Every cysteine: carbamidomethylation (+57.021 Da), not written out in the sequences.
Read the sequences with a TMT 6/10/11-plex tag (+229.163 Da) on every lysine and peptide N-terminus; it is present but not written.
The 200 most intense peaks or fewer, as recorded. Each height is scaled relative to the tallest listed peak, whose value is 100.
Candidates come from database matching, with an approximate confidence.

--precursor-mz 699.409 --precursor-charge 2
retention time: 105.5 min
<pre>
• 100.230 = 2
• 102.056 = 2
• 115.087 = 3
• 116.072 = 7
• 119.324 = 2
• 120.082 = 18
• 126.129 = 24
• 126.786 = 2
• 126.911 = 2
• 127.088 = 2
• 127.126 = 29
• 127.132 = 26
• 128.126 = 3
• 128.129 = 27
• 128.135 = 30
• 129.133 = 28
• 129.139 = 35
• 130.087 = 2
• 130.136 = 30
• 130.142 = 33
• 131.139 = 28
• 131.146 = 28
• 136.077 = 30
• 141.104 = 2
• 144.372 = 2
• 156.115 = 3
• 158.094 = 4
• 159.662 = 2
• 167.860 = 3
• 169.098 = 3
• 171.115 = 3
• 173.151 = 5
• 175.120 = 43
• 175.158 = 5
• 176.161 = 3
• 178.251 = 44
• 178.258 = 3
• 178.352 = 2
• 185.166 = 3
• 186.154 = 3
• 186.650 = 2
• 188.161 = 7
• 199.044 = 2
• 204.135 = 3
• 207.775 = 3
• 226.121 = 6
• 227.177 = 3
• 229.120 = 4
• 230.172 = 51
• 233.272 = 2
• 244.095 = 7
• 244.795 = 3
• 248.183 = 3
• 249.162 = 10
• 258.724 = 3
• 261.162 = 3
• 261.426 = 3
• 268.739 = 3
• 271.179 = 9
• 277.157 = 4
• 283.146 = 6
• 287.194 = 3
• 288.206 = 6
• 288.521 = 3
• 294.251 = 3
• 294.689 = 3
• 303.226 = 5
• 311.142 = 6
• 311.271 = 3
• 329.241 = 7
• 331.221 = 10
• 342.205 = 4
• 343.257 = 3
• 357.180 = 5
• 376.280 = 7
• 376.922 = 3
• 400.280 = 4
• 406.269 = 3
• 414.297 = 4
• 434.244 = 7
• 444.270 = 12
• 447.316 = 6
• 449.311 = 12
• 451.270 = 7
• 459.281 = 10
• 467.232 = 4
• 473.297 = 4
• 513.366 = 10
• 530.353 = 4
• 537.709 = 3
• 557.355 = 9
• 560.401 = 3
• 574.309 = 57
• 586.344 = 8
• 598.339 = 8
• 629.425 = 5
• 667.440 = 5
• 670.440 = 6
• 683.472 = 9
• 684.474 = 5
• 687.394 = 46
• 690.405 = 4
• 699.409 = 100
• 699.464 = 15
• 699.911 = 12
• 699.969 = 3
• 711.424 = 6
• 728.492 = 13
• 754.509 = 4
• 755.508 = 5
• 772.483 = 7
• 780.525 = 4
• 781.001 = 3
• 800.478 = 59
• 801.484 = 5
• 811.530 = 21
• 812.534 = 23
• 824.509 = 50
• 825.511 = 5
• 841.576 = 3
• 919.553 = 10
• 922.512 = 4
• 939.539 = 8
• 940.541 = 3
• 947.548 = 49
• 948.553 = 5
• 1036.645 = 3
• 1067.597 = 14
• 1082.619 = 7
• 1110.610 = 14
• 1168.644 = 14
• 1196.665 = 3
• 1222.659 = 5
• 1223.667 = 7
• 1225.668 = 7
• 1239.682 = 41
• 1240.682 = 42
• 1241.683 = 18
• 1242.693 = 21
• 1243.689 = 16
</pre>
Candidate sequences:
#1 TQDLLFYIR (confidence 0.99)
Molecular formula: C63[13C]4H105N14[15N]O17
Bonds covered: 8 of 8
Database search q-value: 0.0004
Taxon: Desulfitobacterium hafniense
Precursor neutral mass: 1396.803 Da
Residues the ladder does not order: none
Peak labels: 699.409 = p^2+, 800.478 = b5, 574.309 = b3, 230.172 = tag ion, 824.509 = y6, 947.548 = b6, 687.394 = b4, 175.120 = y1, 129.139 = reporter ion, 130.142 = reporter ion, 130.136 = reporter ion, 128.135 = reporter ion, 136.077 = imm(Y), 127.126 = reporter ion, 131.146 = reporter ion, 129.133 = reporter ion, 131.139 = reporter ion, 128.129 = reporter ion, 127.132 = reporter ion, 126.129 = reporter ion, 120.082 = imm(F), 1110.610 = b7, 1067.597 = y8, 699.911 = p^2+ isotope, 919.553 = a6, 459.281 = b2, 249.162 = int. YI-CO, 331.221 = b1, 271.179 = y2-NH3, 598.339 = y4, 939.539 = y7, 434.244 = y3-NH3, 772.483 = a5, 451.270 = y3, 1082.619 = a7, 244.095 = int. QD, 311.142 = int. FY, 288.206 = y2, 711.424 = y5, 283.146 = int. FY-CO, 825.511 = y6 isotope, 357.180 = int. QDL, 948.553 = b6 isotope, 303.226 = a1, 801.484 = b5 isotope, 690.405 = p-H2O^2+, 922.512 = y7-NH3, 277.157 = int. YI, 158.094 = y1-NH3, 229.120 = int. DL, 342.205 = int. DLL, 940.541 = y7 isotope, 227.177 = int. LL, 261.162 = int. LF, 128.126 = reporter ion

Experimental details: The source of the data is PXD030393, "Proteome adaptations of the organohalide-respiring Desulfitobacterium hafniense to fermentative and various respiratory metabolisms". Derived from Desulfitobacterium hafniense DCB-2. The protein sample was treated with trypsin for digestion. How were the spectra acquired? On Orbitrap Fusion Lumos, using HCD.